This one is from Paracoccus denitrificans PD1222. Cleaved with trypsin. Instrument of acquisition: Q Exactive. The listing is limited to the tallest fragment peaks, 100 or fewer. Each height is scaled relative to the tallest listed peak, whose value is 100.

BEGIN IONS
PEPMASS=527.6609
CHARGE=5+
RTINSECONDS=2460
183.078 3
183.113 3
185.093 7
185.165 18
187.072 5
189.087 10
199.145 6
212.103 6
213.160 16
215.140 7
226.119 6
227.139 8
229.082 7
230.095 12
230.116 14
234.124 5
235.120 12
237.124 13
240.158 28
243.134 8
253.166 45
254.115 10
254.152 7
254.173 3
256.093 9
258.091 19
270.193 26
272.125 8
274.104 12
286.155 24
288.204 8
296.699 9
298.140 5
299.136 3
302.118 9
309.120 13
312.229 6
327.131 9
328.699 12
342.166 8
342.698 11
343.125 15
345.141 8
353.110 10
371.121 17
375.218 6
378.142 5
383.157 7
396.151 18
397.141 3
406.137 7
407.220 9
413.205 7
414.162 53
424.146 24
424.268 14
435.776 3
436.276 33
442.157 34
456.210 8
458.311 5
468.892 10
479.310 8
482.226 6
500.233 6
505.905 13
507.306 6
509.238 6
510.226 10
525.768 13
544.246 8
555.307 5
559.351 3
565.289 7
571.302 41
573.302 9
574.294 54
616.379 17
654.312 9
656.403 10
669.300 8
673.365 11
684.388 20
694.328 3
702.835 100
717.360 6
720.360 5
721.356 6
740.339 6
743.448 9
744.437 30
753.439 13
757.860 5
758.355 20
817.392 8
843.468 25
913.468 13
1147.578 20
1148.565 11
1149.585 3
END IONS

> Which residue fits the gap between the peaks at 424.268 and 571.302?
The peaks are 147.034 apart, matching methionine (M) with oxidation with residue mass 147.035.

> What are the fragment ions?
288.204 is y2, 458.311 is y4, 559.351 is y5, 616.379 is y6, 753.439 is y7, 913.468 is y8, 525.768 is y9(2+), 1147.578 is y10, 574.294 is y10(2+), 654.312 is y11(2+), 702.835 is y12(2+), 468.892 is y12(3+), 817.392 is y14(2+), 270.193 is b2, 424.268 is b4, 571.302 is b5, 286.155 is b5(2+), 684.388 is b6, 342.698 is b6(2+), 407.220 is b7(2+), 565.289 is y10-H2O(2+), 694.328 is y12-NH3(2+), 757.860 is y13-H2O(2+), 758.355 is y13-NH3(2+), 253.166 is b2-NH3, 507.306 is b5-CH4SO, 302.118 is internal PGM[Oxidation], 544.246 is internal PGM[Oxidation]LE

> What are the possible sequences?
LRPGM[Oxidation]LESTTQPC[Carbamidomethyl]PHC[Carbamidomethyl]HGTGLIR
Est. probability: 0.99
Alternatives: nothing close

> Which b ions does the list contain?
b2, b4, b5, b6 and b7.

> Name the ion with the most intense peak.
m/z: 702.835 | Ion: y12(2+) | Description: the last 12 residues (PCPHCHGTGLIR), charge 2+